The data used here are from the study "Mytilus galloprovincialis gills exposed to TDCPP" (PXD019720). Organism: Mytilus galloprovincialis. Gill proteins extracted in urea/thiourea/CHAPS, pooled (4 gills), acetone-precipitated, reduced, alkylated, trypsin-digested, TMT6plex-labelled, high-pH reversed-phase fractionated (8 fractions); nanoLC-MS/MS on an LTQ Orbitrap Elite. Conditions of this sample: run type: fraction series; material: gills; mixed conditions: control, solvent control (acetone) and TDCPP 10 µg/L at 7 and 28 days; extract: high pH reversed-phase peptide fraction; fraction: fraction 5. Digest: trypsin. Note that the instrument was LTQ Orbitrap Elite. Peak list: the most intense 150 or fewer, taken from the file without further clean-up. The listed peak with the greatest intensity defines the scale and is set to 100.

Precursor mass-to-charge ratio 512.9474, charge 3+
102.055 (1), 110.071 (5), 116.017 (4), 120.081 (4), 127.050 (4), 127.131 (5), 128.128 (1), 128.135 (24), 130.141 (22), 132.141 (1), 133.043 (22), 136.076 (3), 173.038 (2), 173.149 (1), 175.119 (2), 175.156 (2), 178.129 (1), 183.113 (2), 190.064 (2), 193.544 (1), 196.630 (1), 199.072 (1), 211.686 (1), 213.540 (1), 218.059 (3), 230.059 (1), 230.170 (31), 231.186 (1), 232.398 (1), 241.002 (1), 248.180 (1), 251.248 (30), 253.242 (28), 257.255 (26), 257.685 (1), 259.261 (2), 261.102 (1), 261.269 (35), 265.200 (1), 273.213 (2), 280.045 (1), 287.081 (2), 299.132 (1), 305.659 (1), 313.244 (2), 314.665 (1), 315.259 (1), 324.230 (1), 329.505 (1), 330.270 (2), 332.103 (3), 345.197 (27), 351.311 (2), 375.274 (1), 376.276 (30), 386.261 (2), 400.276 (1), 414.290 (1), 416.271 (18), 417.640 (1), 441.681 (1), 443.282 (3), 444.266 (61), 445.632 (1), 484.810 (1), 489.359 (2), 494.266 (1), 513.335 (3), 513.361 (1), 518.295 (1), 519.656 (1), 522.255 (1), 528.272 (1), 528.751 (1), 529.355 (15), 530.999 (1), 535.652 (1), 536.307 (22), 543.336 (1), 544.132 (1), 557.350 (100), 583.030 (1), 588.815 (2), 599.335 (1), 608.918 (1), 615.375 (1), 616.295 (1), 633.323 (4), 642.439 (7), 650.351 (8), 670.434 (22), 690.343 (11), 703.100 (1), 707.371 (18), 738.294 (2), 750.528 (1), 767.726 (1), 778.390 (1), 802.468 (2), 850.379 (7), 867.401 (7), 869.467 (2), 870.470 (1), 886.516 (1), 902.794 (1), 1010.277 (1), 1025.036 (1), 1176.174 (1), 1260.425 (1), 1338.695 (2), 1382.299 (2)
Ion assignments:
  376.276 y1 +K(tmt)
  536.307 y2 +C(cam)
  650.351 y3 +N
  707.371 y4 +G
  867.401 y5 +C(cam)
  345.197 b1 +(tmt)-D
  444.266 b2 +V
  557.350 b3 +L
  670.434 b4 +I
  518.295 y2-H2O
  633.323 y3-NH3
  690.343 y4-NH3
  850.379 y5-NH3
  416.271 a2
  529.355 a3
  642.439 a4
  190.064 internal-C(cam)G-CO
  218.059 internal-C(cam)G
  332.103 internal-C(cam)GN
  133.043 immonium C(cam)
  230.170 tag ion
  127.131 tag reporter
  128.128 tag reporter
  128.135 tag reporter
  130.141 tag reporter
Rank 1: (tmt)-DVLIC(cam)GNC(cam)K(tmt) (confident)
Mods: a TMT 6/10/11-plex tag on the N-terminus, carbamidomethylation on C5, carbamidomethylation on C8 and a TMT 6/10/11-plex tag on K9
Chemical formula: C59[13C]8H115N15[15N]2O19S2
Bonds covered: 8 of 8
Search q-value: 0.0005
Source protein: RRM domain-containing protein (MGAL_10B048552, A0A8B6E7S3)
Position in protein: 223-231
Observed mass: 1535.820 Da